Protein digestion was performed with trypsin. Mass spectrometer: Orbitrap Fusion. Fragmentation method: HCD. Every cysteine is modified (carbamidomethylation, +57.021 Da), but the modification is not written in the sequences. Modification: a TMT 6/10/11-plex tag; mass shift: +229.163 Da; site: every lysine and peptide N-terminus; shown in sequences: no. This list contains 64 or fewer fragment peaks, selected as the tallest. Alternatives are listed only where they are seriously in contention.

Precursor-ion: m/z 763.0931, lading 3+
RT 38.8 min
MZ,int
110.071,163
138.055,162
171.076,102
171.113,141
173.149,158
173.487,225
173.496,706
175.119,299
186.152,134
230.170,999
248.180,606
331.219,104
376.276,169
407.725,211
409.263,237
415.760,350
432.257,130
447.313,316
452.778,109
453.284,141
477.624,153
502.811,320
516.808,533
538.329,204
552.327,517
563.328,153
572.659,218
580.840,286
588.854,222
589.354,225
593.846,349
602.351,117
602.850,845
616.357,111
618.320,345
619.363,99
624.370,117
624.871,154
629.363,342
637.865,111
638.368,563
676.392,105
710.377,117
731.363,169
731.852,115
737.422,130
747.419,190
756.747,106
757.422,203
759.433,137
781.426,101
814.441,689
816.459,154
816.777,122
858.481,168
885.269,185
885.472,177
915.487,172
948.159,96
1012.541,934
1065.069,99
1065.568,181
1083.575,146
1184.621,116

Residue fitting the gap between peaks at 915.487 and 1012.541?
The separation is 97.054, consistent with proline (P) at residue mass 97.053.

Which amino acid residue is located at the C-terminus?
R = arginine.

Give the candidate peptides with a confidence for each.
1) TKESQATAPTPVGEAVSR - 99%

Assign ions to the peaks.
| m/z | ion |
|---|---|
| 171.11 | int(AV) |
| 175.12 | y1 |
| 230.17 | intact tag |
| 331.22 | b1 |
| 407.73 | y8²⁺ |
| 409.26 | b3²⁺ |
| 432.26 | y4 |
| 452.78 | b4²⁺ |
| 516.81 | b5²⁺ |
| 552.33 | b6²⁺ |
| 593.85 | b7-H2O²⁺ |
| 602.85 | b7²⁺ |
| 618.32 | y6 |
| 629.36 | b8-H2O²⁺ |
| 638.37 | b8²⁺ |
| 737.42 | b10²⁺ |
| 757.42 | prec-NH3³⁺ |
| 814.44 | y8 |
| 915.49 | y9 |
| 1012.54 | y10 |
| 1065.57 | y11-H2O |
| 1083.58 | y11 |
| 1184.62 | y12 |